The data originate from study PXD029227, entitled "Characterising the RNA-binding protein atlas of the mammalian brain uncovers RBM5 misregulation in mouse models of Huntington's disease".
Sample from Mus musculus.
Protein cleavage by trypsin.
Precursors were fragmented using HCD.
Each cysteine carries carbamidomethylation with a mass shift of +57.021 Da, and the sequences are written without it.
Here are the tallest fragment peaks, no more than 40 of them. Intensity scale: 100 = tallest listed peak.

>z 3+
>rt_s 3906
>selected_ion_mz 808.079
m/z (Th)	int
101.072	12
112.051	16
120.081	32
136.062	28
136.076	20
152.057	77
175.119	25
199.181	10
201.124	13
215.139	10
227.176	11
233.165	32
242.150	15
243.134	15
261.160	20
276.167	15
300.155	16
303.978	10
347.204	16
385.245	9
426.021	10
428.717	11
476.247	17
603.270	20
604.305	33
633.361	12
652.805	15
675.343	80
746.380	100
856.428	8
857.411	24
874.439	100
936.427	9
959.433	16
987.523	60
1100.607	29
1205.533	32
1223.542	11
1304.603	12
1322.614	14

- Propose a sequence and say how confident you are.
  LEGLSENTDYTVLLQAAQEATR, 0.99

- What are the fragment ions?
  {"y8": 874.439, "y7": 746.380, "y6": 675.343, "y9": 987.523, "y5": 604.305, "b11-H2O": 1205.533, "y10": 1100.607, "y1": 175.119, "y8-NH3": 857.411, "Imm-Y": 136.076, "y4": 476.247, "b9": 959.433, "b3": 300.155, "y3": 347.204, "b2": 243.134, "internal-LQ": 242.150, "y2": 276.167, "b12": 1322.614, "internal-LS": 201.124, "Imm-Q": 101.072, "b12-H2O": 1304.603, "y8-H2O²⁺": 428.717, "b11": 1223.542, "internal-LL": 227.176, "internal-LL-CO": 199.181, "a2": 215.139, "y8-H2O": 856.428}

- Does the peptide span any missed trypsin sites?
  None present.

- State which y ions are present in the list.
  y1, y2, y3, y4, y5, y6, y7, y8, y9 and y10.

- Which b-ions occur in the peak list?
  b2, b3, b9, b11 and b12.